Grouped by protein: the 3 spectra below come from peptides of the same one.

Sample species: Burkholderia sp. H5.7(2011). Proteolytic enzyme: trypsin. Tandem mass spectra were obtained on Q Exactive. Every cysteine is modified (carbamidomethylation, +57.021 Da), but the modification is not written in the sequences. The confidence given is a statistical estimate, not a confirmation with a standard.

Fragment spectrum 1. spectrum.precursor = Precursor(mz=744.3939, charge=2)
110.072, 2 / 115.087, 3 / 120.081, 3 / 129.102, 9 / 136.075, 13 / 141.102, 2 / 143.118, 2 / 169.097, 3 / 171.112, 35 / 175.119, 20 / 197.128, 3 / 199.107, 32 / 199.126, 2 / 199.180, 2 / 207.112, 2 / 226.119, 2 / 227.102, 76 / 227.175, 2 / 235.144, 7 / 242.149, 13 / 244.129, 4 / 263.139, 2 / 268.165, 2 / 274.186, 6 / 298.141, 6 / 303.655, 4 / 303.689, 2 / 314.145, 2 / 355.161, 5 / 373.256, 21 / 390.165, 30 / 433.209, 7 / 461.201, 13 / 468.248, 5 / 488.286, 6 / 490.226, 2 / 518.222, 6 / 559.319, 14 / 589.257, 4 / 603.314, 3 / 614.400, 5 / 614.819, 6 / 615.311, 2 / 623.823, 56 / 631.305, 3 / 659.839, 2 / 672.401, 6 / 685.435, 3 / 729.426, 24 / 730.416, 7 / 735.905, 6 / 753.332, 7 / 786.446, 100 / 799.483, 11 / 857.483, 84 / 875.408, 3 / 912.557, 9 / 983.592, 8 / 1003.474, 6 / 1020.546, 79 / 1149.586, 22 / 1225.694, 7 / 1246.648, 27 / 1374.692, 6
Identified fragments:
mz,ion
175.119,y1
274.186,y2
373.256,y3
488.286,y4
559.319,y5
672.401,y6
729.426,y7
786.446,y8
857.483,y9
1020.546,y10
1149.586,y11
1246.648,y12
623.823,y12++
1374.692,y14
171.112,b2
242.149,b3
468.248,b5
631.305,b6
614.819,y12-H2O++
615.311,y12-NH3++
143.118,a2
603.314,a6
141.102,int. AP-CO
169.097,int. AP
199.107,int. PE-CO
226.119,int. GAP
227.102,int. PE
298.141,int. APE
355.161,int. GAPE
390.165,int. PEY
461.201,int. APEY
518.222,int. PEYAG
136.075,Y immonium
Top candidate: IGAPEYAGGLADVVR
Probability: 0.99
Close rivals: n/a

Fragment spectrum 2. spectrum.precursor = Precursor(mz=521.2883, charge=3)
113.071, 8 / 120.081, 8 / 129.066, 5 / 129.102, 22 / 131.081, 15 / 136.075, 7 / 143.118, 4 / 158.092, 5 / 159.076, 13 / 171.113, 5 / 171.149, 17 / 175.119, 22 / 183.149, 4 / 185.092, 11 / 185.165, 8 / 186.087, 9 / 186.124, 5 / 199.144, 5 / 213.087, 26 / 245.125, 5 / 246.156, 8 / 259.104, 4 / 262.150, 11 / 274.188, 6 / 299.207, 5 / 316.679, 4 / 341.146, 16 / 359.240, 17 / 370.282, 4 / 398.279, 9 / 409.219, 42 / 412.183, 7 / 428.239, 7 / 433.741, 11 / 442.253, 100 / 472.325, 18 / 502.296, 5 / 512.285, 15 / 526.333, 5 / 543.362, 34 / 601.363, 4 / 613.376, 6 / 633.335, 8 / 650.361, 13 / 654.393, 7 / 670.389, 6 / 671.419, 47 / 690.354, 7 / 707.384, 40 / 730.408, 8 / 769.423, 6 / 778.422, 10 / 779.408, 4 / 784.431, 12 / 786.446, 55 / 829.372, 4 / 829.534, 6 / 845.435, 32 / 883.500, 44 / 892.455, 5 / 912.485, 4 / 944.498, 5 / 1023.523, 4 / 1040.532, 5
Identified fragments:
mz,ion
175.119,y1
262.150,y2
409.219,y3
650.361,y5
707.384,y6
778.422,y7
892.455,y8
299.207,b3
398.279,b4
526.333,b5
613.376,b6
670.389,b7
784.431,b8
428.239,b9++
912.485,b10
1040.532,b11
158.092,y1-NH3
245.125,y2-NH3
633.335,y5-NH3
316.679,y5-H2O++
690.354,y6-NH3
1023.523,b11-NH3
370.282,a4
259.104,int. SGN
120.081,F immonium
Top candidate: KVAVQSGNAGQIFSR
Probability: 0.99
Close rivals: n/a

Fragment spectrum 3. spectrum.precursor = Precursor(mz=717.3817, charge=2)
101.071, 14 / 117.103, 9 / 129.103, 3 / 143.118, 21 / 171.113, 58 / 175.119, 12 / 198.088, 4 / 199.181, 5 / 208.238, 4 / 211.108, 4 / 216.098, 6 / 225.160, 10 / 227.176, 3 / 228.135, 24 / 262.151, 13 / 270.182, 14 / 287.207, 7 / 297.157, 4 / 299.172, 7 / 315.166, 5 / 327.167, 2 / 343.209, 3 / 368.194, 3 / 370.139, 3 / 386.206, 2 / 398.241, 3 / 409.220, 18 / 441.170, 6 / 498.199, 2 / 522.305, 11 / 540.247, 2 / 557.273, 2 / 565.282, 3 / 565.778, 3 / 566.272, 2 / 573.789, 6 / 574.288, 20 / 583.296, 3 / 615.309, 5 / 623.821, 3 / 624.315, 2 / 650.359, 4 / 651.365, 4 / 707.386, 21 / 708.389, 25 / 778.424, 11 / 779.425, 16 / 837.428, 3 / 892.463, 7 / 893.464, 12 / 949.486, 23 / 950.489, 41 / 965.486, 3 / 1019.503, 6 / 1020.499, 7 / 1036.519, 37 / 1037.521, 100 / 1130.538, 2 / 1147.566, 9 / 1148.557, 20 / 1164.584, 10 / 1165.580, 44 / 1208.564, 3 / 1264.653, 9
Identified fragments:
mz,ion
175.119,y1
262.151,y2
409.220,y3
522.305,y4
650.359,y5
707.386,y6
778.424,y7
892.463,y8
949.486,y9
1036.519,y10
1164.584,y11
171.113,b2
270.182,b3
398.241,b4
1019.503,y10-NH3
573.789,y11-H2O++
143.118,a2
198.088,int. QS-H2O
216.098,int. QS
228.135,int. VQ
297.157,int. VQS-H2O
299.172,int. AVQ
315.166,int. VQS
386.206,int. AVQS
101.071,Q immonium
1020.499,y10-NH3 isotope
Top candidate: VAVQSGNAGQIFSR
Probability: 0.99
Close rivals: n/a

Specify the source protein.
Cell division protein FtsA (ftsA, A0A118CSR4, Burkholderia ubonensis).

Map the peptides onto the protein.
IGAPEYAGGLADVVR (350-364), KVAVQSGNAGQIFSR (387-401), VAVQSGNAGQIFSR (388-401).

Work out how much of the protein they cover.
The sequence coverage is 30 of 410 residues, equal to 7%.